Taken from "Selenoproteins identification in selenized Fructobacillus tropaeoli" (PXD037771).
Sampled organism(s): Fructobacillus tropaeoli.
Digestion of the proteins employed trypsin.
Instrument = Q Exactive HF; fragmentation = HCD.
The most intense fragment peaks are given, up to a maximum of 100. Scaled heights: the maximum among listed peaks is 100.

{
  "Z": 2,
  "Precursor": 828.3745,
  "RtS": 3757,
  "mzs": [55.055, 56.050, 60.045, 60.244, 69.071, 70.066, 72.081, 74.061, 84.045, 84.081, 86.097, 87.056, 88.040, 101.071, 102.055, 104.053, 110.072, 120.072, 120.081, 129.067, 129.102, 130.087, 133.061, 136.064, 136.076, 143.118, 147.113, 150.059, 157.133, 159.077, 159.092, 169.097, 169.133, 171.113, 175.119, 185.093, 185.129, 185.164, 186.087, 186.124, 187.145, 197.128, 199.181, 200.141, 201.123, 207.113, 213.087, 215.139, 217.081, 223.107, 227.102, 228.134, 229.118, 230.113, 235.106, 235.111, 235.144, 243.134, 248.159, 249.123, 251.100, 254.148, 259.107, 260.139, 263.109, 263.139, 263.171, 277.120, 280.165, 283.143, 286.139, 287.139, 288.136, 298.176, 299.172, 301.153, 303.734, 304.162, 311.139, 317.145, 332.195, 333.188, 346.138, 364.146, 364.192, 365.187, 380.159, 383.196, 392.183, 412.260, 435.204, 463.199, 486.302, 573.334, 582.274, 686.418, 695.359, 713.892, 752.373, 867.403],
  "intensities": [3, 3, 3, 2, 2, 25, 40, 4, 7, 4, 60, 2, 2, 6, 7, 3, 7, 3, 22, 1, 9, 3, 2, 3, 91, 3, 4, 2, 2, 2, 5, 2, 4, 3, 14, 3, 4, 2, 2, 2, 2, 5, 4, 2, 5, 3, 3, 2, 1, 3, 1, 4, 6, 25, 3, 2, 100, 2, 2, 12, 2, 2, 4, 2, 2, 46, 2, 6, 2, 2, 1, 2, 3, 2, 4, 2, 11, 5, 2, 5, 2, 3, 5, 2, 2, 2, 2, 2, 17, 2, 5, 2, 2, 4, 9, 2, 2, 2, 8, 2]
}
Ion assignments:
ion	m/z
y1	175.119
y2	304.162
y3	435.204
y4	582.274
y5	695.359
y6	752.373
y7	867.403
b2	263.139
b3	392.183
y2-NH3	287.139
a2	235.144
a3	364.192
int. GI-CO	143.118
int. GI	171.113
int. VE-CO	201.123
int. FS-CO	207.113
int. VE	229.118
int. FS	235.106
int. EF-CO	249.123
int. EF-H2O	259.107
int. EF	277.120
int. DGI	286.139
immonium S	60.045
immonium V	72.081
immonium E-H2O	84.045
immonium L/I	86.097
immonium D	88.040
immonium E	102.055
immonium M	104.053
immonium F	120.081
immonium Y	136.076
Putative peptide: YVEFSYDGIFMER
Conf.: almost certain
Mods: none
Calculated monoisotopic mass: 1654.7337 Da
Explained intensity: 67%
Backbone bonds with an ion: 9 of 12
Protein's organism: Fructobacillus tropaeoli
Neutral mass: 1654.734 Da